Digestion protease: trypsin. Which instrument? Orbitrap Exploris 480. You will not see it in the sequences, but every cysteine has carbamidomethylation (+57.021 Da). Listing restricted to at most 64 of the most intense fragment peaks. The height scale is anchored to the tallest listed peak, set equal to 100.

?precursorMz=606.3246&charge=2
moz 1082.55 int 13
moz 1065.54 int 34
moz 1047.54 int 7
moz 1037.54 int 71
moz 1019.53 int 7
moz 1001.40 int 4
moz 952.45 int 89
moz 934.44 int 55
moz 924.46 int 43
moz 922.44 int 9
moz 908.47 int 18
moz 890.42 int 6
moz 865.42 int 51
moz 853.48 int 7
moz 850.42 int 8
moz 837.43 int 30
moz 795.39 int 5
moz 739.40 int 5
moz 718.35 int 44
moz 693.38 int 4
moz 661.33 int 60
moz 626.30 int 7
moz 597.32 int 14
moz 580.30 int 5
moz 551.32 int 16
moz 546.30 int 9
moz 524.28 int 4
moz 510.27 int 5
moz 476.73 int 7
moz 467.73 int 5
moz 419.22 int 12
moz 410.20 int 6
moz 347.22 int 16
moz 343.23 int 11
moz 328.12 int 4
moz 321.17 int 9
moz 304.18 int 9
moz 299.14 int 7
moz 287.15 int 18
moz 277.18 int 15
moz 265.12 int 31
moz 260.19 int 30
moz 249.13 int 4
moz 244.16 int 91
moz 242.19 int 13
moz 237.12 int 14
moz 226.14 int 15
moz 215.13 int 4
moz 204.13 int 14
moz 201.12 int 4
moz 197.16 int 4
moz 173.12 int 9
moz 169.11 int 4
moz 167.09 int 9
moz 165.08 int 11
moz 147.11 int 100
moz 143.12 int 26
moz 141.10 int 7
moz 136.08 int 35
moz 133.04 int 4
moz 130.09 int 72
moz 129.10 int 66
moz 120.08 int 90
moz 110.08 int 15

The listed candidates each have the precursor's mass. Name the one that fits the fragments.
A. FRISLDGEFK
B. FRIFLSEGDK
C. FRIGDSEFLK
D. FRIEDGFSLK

D. b and y ion matches: 5 for A, 5 for B, 8 for C and 13 for D.

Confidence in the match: 0.99
Identified fragments: 147.11 is y1 | 260.19 is y2 | 551.32 is y5 | 795.39 is y7 | 908.47 is y8 | 304.18 is b2 | 546.30 is b4 | 661.33 is b5 | 718.35 is b6 | 865.42 is b7 | 952.45 is b8 | 476.73 is b8 2+ | 1065.54 is b9 | 130.09 is y1-NH3 | 242.19 is y2-H2O | 287.15 is b2-NH3 | 934.44 is b8-H2O | 467.73 is b8-H2O 2+ | 1047.54 is b9-H2O | 837.43 is a7 | 924.46 is a8 | 1037.54 is a9 | 597.32 is prec-H2O 2+ | 201.12 is internal SL | 120.08 is immonium F